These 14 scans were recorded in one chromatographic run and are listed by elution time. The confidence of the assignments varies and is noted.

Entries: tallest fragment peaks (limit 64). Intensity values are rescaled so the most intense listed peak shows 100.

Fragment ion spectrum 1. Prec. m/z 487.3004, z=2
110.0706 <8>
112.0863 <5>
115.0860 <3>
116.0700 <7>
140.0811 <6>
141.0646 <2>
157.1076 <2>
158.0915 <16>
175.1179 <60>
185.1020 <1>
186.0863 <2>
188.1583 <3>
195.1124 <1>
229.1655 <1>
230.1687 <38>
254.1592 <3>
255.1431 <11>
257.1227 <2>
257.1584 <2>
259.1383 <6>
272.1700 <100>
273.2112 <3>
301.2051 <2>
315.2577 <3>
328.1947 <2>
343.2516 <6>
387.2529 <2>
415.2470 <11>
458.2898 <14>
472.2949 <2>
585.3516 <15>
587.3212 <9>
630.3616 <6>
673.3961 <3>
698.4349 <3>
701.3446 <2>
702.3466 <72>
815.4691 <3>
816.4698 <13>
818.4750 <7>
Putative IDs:
1. (tmt)-AGGAVLTR | 0.98
Formula: C39[13C]4H77N12[15N]O12 | Share of listed intensity explained: 37%
Peak annotations:
175.1179 y1
673.3961 y7
301.2051 b1
415.2470 b3
585.3516 b5
698.4349 b6
157.1076 y1-H2O
158.0915 y1-NH3
259.1383 y2-NH3
328.1947 y7-H2O^2
273.2112 a1
387.2529 a3
186.0863 int GGA
112.0863 Imm-R-NH3
230.1687 cleaved tag

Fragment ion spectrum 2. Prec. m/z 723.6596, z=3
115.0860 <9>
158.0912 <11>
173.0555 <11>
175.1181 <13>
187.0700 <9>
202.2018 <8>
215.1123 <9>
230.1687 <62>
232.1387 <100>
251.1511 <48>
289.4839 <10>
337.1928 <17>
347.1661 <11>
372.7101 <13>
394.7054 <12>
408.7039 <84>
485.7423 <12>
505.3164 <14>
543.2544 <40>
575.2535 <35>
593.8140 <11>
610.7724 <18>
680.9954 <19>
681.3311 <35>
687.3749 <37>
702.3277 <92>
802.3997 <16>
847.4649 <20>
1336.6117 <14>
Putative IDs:
1. (tmt)-RDAEDAM(ox)DAM(ox)DGAVLDGR | 0.99
Formula: C82[13C]4H142N25[15N]O35S2 | Share of listed intensity explained: 71%
Peak annotations:
175.1181 y1
232.1387 y2
347.1661 y3
687.3749 y7
802.3997 y8
251.1511 b2^2
408.7039 b5^2
575.2535 b8^2
610.7724 b9^2
158.0912 y1-NH3
215.1123 y2-NH3
702.3277 precursor-CH4SO^3
173.0555 int DG
187.0700 int DA
230.1687 cleaved tag

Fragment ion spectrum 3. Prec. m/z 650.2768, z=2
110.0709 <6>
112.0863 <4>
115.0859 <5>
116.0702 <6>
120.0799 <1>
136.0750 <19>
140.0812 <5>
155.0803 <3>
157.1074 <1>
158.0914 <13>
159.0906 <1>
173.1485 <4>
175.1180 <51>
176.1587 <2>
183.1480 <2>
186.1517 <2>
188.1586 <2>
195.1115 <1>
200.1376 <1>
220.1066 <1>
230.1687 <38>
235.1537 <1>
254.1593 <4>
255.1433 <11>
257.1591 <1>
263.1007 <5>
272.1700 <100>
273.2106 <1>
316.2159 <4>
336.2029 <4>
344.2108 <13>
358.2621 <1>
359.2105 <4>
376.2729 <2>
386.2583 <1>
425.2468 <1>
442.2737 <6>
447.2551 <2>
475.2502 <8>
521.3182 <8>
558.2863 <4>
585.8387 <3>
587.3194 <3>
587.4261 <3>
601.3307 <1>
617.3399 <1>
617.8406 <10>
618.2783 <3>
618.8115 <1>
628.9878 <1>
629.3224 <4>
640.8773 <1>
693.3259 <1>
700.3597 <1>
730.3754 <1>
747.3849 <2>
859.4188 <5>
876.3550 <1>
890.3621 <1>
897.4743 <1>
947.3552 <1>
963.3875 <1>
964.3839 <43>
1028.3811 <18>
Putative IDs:
1. (tmt)-NMM(ox)AAC(mmts)DPR | 0.98
Formula: C47[13C]4H87N14[15N]O16S4 | Share of listed intensity explained: 70%
Peak annotations:
175.1180 y1
272.1700 y2
344.2108 b1
475.2502 b2
693.3259 b4
1028.3811 b7
157.1074 y1-H2O
158.0914 y1-NH3
254.1593 y2-H2O
255.1433 y2-NH3
558.2863 b3-CH4SO
629.3224 b4-CH4SO
700.3597 b5-CH4SO
964.3839 b7-CH4SO
316.2159 a1
447.2551 a2
618.2783 precursor-CH4SO^2
112.0863 Imm-R-NH3
230.1687 cleaved tag

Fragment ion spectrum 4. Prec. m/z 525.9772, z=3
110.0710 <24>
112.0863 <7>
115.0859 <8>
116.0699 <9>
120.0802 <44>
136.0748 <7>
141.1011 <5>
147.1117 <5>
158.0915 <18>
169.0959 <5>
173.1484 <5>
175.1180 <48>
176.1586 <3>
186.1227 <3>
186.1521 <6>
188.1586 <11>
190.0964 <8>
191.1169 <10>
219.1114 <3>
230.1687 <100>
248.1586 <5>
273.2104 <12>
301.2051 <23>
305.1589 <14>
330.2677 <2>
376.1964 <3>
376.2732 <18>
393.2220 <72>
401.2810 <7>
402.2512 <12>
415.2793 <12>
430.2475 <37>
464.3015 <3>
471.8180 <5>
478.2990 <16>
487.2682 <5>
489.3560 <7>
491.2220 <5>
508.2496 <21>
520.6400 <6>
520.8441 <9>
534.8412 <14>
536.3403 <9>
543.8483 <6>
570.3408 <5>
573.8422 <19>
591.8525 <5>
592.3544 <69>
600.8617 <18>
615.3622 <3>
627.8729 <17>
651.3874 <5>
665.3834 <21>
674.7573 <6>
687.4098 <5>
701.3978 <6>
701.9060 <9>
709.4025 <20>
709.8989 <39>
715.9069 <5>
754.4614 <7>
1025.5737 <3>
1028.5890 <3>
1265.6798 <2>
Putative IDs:
1. (tmt)-AEPAK(tmt)IDAFR | 0.99
Formula: C66[13C]8H120N16[15N]2O19 | Share of listed intensity explained: 63%
Peak annotations:
175.1180 y1
393.2220 y3
508.2496 y4
573.8422 y8^2
301.2051 b1
430.2475 b2
478.2990 b5^2
534.8412 b6^2
592.3544 b7^2
627.8729 b8^2
158.0915 y1-NH3
305.1589 y2-NH3
376.1964 y3-NH3
491.2220 y4-NH3
273.2104 a1
402.2512 a2
141.1011 int PA-CO
169.0959 int PA
191.1169 int AF-CO
219.1114 int AF
754.4614 int PAK(tmt)ID
112.0863 Imm-R-NH3
120.0802 Imm-F
230.1687 cleaved tag

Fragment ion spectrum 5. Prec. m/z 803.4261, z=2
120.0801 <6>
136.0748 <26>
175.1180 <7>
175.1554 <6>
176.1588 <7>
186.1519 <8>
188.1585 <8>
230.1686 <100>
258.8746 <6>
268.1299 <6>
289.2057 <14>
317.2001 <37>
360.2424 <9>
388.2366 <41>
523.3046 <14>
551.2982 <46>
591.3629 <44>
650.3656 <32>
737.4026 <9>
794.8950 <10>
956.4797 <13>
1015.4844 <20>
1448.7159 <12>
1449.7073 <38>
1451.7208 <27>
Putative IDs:
1. (tmt)-SAYVSYDSQK(tmt) | 0.99
Formula: C66[13C]8H114N14[15N]2O23 | Share of listed intensity explained: 74%
Peak annotations:
591.3629 y3
956.4797 y6
317.2001 b1
388.2366 b2
551.2982 b3
650.3656 b4
737.4026 b5
1015.4844 b7
289.2057 a1
360.2424 a2
523.3046 a3
136.0748 Imm-Y
230.1686 cleaved tag

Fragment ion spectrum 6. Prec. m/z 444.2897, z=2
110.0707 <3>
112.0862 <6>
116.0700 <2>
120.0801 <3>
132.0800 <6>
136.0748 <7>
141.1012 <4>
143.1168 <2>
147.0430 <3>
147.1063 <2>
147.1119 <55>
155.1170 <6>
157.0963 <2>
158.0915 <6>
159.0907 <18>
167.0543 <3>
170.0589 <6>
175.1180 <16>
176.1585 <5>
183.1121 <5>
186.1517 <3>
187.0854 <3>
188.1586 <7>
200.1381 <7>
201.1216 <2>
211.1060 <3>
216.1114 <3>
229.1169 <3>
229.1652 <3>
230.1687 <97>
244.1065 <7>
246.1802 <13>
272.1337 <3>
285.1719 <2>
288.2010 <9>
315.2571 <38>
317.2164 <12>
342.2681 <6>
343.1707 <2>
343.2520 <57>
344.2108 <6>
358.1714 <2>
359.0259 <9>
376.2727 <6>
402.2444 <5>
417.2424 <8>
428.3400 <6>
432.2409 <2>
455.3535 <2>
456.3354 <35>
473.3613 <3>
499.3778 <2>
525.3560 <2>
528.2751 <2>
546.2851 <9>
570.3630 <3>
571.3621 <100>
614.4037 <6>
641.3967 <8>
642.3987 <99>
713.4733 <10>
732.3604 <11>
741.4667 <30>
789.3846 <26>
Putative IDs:
1. (tmt)-LLAAIAS | 0.65
Peak annotations:
432.2409 y5
343.2520 b1
456.3354 b2
315.2571 a1
428.3400 a2
499.3778 a3
230.1687 cleaved tag

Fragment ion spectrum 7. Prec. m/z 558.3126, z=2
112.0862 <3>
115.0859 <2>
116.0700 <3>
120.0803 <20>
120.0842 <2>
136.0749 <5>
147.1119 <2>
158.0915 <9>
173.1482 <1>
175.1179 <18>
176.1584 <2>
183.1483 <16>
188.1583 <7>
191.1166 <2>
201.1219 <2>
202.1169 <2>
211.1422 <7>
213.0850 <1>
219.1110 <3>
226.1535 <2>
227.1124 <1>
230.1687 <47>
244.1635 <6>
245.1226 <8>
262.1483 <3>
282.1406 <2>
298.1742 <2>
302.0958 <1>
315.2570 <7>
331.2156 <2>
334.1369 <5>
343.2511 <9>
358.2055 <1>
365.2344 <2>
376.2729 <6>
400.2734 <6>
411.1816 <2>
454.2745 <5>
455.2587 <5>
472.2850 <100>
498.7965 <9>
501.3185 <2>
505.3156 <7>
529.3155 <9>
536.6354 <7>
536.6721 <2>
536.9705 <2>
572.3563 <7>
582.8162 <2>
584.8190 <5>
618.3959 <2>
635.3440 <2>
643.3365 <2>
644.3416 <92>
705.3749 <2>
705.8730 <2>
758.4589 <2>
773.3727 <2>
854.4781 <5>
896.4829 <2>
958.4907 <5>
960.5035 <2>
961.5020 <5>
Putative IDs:
1. (tmt)-LGEDPLSR | 0.99
Formula: C45[13C]4H83N12[15N]O16 | Share of listed intensity explained: 71%
Peak annotations:
175.1179 y1
262.1483 y2
472.2850 y4
773.3727 y7
343.2511 b1
400.2734 b2
529.3155 b3
644.3416 b4
854.4781 b6
158.0915 y1-NH3
245.1226 y2-NH3
358.2055 y3-NH3
454.2745 y4-H2O
455.2587 y4-NH3
315.2570 a1
501.3185 a3
183.1483 int PL-CO
201.1219 int LS
211.1422 int PL
213.0850 int DP
298.1742 int PLS
302.0958 int GED
112.0862 Imm-R-NH3
230.1687 cleaved tag

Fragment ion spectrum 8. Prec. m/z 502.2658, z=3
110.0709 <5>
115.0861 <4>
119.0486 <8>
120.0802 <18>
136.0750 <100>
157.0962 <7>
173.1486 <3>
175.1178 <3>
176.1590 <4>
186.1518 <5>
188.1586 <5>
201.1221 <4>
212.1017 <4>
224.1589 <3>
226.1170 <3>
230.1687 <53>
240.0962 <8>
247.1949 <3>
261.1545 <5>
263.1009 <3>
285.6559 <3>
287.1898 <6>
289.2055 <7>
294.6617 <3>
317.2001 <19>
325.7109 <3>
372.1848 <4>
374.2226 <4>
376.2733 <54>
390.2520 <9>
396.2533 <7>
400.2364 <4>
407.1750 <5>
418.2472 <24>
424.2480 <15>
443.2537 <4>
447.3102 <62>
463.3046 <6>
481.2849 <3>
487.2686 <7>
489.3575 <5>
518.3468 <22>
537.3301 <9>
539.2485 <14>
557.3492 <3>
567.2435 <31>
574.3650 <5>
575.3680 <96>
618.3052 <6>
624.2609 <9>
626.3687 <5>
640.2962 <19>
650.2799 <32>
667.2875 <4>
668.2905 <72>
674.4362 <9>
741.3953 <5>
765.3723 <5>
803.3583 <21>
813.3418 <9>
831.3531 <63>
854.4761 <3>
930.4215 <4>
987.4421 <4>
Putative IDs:
1. (tmt)-STC(mmts)TYVGAAK(tmt) | 0.99
Formula: C59[13C]8H111N13[15N]2O19S2 | Share of listed intensity explained: 77%
Peak annotations:
376.2733 y1
447.3102 y2
224.1589 y2^2
518.3468 y3
575.3680 y4
674.4362 y5
317.2001 b1
418.2472 b2
567.2435 b3
668.2905 b4
831.3531 b5
930.4215 b6
987.4421 b7
400.2364 b2-H2O
650.2799 b4-H2O
813.3418 b5-H2O
289.2055 a1
390.2520 a2
539.2485 a3
640.2962 a4
803.3583 a5
157.0962 int VG
136.0750 Imm-Y
230.1687 cleaved tag

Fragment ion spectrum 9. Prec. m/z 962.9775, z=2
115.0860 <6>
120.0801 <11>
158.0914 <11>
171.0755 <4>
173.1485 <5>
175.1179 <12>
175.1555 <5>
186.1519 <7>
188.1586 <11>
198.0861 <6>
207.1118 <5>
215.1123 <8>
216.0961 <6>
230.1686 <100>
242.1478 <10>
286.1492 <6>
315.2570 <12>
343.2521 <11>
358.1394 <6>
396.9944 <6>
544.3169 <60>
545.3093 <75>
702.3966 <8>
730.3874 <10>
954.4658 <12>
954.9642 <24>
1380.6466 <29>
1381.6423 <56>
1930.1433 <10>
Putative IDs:
1. (tmt)-LSDGQSFSQSDLQAGR | 0.90
Formula: C77[13C]4H130N23[15N]O30 | Share of listed intensity explained: 88%
Peak annotations:
175.1179 y1
544.3169 y5
1380.6466 y13
343.2521 b1
545.3093 b3
730.3874 b5
1381.6423 b11
158.0914 y1-NH3
215.1123 y2-NH3
286.1492 y3-NH3
315.2570 a1
702.3966 a5
954.4658 precursor-NH3^2
198.0861 int QS-H2O
216.0961 int QS
242.1478 int LQ
120.0801 Imm-F
230.1686 cleaved tag
954.9642 precursor-NH3^2 iso1

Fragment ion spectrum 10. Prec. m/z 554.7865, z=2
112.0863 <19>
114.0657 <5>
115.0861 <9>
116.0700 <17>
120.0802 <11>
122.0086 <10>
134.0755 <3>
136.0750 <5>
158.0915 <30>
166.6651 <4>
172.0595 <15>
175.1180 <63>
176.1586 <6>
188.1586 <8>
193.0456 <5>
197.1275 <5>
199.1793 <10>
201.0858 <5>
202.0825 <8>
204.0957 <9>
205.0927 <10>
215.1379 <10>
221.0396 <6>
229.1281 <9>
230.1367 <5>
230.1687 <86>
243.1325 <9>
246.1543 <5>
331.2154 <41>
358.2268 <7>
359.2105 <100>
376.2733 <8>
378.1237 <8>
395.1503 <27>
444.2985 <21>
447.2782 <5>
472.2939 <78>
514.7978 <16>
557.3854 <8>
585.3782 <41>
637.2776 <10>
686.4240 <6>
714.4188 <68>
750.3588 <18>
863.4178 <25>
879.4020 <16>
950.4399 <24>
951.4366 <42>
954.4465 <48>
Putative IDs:
1. (tmt)-ELIEC(mmts)AR | 0.95
Formula: C43[13C]4H82N11[15N]O14S2 | Share of listed intensity explained: 69%
Peak annotations:
175.1180 y1
246.1543 y2
395.1503 y3
637.2776 y5
750.3588 y6
359.2105 b1
472.2939 b2
585.3782 b3
714.4188 b4
863.4178 b5
158.0915 y1-NH3
229.1281 y2-NH3
378.1237 y3-NH3
331.2154 a1
444.2985 a2
557.3854 a3
686.4240 a4
193.0456 int C(mmts)A-CO
215.1379 int IE-CO
221.0396 int C(mmts)A
243.1325 int IE
112.0863 Imm-R-NH3
230.1687 cleaved tag

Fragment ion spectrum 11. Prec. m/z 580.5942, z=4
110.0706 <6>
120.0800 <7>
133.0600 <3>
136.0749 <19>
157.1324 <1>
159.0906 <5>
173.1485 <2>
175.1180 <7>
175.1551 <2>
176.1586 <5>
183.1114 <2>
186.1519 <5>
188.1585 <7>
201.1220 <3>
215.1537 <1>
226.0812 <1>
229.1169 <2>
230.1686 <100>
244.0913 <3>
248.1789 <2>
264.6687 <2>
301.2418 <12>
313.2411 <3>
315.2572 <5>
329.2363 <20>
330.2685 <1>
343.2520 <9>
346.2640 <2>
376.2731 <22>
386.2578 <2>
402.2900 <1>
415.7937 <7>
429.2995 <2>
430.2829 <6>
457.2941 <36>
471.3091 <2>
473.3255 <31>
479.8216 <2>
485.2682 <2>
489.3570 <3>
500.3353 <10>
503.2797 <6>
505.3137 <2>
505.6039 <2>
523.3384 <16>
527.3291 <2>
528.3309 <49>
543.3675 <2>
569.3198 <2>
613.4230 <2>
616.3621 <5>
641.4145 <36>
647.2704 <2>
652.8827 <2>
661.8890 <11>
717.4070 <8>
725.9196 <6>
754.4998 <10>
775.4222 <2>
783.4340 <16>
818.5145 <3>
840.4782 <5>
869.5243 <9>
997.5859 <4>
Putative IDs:
1. (tmt)-VQALLDQYNSQK(tmt)PK(tmt) | 0.99
Formula: C96[13C]12H178N23[15N]3O29 | Share of listed intensity explained: 78%
Peak annotations:
376.2731 y1
473.3255 y2
415.7937 y3^2
479.8216 y4^2
523.3384 y5^2
661.8890 y7^2
725.9196 y8^2
783.4340 y9^2
329.2363 b1
457.2941 b2
528.3309 b3
641.4145 b4
754.4998 b5
869.5243 b6
997.5859 b7
471.3091 y4-NH3^2
652.8827 y7-H2O^2
717.4070 y8-NH3^2
301.2418 a1
429.2995 a2
500.3353 a3
613.4230 a4
201.1220 int LD-CO
229.1169 int LD
244.0913 int DQ
136.0749 Imm-Y
230.1686 cleaved tag

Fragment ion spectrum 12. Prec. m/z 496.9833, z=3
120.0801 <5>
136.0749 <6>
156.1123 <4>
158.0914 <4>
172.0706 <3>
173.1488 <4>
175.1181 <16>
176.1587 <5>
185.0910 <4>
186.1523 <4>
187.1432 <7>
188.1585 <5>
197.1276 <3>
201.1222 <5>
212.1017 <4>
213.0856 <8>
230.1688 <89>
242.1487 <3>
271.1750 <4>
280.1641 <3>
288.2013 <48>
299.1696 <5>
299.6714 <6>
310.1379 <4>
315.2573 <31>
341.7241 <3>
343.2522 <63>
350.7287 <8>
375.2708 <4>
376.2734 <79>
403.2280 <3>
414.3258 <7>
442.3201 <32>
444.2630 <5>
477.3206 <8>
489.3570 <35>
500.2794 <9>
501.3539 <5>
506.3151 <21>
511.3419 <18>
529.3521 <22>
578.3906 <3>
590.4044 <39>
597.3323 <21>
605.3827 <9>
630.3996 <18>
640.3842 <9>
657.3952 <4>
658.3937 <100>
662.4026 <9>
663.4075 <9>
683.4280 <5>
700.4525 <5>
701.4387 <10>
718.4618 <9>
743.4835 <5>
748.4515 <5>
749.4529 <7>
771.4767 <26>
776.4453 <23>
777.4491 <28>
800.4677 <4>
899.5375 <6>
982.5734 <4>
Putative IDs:
1. (tmt)-LVSEIQTLK(tmt) | 0.99
Formula: C62[13C]8H123N13[15N]2O19 | Share of listed intensity explained: 65%
Peak annotations:
376.2734 y1
489.3570 y2
590.4044 y3
718.4618 y4
343.2522 b1
442.3201 b2
529.3521 b3
658.3937 b4
771.4767 b5
899.5375 b6
700.4525 y4-H2O
701.4387 y4-NH3
350.7287 y4-H2O^2
511.3419 b3-H2O
640.3842 b4-H2O
982.5734 b7-H2O
315.2573 a1
414.3258 a2
501.3539 a3
630.3996 a4
743.4835 a5
242.1487 int IQ
230.1688 cleaved tag

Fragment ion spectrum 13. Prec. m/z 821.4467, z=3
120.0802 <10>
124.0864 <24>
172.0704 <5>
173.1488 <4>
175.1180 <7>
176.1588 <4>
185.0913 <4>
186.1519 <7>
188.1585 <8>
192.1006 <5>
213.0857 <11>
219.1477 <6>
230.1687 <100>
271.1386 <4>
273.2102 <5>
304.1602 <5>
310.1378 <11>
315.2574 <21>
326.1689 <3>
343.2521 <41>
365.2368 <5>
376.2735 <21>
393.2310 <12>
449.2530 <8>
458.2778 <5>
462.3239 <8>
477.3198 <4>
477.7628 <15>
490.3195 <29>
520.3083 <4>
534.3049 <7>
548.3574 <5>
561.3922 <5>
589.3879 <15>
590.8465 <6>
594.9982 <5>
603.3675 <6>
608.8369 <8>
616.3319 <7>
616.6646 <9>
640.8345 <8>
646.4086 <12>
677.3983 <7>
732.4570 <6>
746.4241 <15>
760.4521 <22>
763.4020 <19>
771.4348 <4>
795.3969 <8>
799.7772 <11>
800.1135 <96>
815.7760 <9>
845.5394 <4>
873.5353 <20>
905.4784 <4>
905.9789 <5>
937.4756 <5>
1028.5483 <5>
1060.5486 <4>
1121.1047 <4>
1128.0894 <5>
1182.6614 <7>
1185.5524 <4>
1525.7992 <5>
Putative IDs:
1. (tmt)-LFVGNLPPDITEEEM(ox)RK(tmt) | 0.99
Formula: C104[13C]8H182N24[15N]2O33S | Share of listed intensity explained: 68%
Peak annotations:
376.2735 y1
640.8345 y8^2
795.3969 y11^2
937.4756 y14^2
1060.5486 y16^2
343.2521 b1
490.3195 b2
589.3879 b3
646.4086 b4
760.4521 b5
873.5353 b6
1182.6614 b9
608.8369 y8-CH4SO^2
1525.7992 y11-CH4SO
763.4020 y11-CH4SO^2
905.4784 y14-CH4SO^2
1028.5483 y16-CH4SO^2
315.2574 a1
462.3239 a2
561.3922 a3
732.4570 a5
845.5394 a6
800.1135 precursor-CH4SO^3
815.7760 precursor-NH3^3
271.1386 int VGN
310.1378 int PPD
326.1689 int PDI
120.0802 Imm-F
230.1687 cleaved tag
905.9789 y14-CH4SO^2 iso1

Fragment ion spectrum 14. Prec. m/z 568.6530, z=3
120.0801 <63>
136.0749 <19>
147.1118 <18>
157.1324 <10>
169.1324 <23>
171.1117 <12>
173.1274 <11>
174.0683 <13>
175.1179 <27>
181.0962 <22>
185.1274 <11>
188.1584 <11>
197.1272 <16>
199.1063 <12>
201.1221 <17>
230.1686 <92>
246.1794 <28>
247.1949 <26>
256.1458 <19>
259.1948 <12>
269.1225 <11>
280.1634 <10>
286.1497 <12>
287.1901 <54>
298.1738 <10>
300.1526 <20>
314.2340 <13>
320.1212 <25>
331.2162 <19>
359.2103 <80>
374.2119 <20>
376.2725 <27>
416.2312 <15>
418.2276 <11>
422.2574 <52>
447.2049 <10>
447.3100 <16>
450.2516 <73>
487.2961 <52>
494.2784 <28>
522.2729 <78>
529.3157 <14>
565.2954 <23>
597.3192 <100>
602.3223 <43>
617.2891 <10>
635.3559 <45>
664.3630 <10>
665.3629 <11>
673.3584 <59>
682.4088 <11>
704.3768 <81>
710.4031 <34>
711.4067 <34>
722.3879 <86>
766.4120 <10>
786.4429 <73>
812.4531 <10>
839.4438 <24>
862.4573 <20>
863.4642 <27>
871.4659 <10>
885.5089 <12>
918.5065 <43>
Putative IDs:
1. (tmt)-EYLSPVLADLAQR | 0.99
Formula: C74[13C]4H127N18[15N]O23 | Share of listed intensity explained: 53%
Peak annotations:
175.1179 y1
374.2119 y3
487.2961 y4
602.3223 y5
673.3584 y6
786.4429 y7
885.5089 y8
359.2103 b1
522.2729 b2
635.3559 b3
722.3879 b4
918.5065 b6
286.1497 y2-NH3
664.3630 y12-H2O^2
704.3768 b4-H2O
331.2162 a1
494.2784 a2
157.1324 int LA-CO
169.1324 int PV-CO
173.1274 int LS-CO
185.1274 int LA
197.1272 int PV
201.1221 int LS
280.1634 int LSP-H2O
298.1738 int LSP
300.1526 int LAD
136.0749 Imm-Y
230.1686 cleaved tag

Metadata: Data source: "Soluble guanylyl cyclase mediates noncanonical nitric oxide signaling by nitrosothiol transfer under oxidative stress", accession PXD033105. The study's record names Mus musculus and Rattus norvegicus. Digest: trypsin. MS used: Q Exactive HF.